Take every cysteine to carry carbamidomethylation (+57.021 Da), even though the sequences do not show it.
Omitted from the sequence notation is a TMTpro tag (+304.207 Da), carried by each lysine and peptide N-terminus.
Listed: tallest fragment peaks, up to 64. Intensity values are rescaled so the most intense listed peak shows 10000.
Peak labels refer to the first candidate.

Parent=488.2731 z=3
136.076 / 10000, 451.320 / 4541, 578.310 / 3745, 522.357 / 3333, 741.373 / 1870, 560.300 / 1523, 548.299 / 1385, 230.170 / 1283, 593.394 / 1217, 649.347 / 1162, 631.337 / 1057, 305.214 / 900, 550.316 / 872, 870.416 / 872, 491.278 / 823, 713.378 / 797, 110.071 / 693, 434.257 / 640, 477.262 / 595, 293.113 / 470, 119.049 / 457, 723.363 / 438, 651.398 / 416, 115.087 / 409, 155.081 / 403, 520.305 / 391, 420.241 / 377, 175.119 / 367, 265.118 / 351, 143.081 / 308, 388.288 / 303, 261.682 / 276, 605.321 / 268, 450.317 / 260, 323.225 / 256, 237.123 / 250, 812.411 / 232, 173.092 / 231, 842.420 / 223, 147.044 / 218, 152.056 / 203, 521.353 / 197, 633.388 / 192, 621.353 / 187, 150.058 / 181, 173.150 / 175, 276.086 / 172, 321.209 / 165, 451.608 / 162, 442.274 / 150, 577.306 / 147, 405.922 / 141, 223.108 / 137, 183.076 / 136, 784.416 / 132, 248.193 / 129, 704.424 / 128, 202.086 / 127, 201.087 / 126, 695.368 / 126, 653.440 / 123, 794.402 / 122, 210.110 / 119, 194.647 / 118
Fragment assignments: y1+ (451.320); y2+ (522.357); y2++ (261.682); y3+ (593.394); b1+ (434.257); b2+ (491.278); b3+ (578.310); b4+ (741.373); b5+ (870.416); y4-H2O+ (704.424); b3-H2O+ (560.300); b4-H2O+ (723.363); a3+ (550.316); a4+ (713.378); a5+ (842.420); internal-AA-CO (115.087); internal-AA (143.081); internal-EA-CO (173.092); internal-EA-H2O (183.076); internal-EA (201.087); internal-YE-CO (265.118); internal-YE (293.113); immonium Y (136.076); intact tag (305.214)
Matches:
  EGSYEAAK | 99%
Modified residues: only the fixed ones | Molecular formula: C52[13C]14H105N11[15N]4O21 | Calculated monoisotopic mass: 1461.7961 Da | Error: +1.0 ppm | Share of listed intensity explained: 72% | Measured neutral mass: 1461.797 Da

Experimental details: organism=Homo sapiens. Proteins were digested with trypsin. Instrument: Orbitrap Exploris 480, HCD.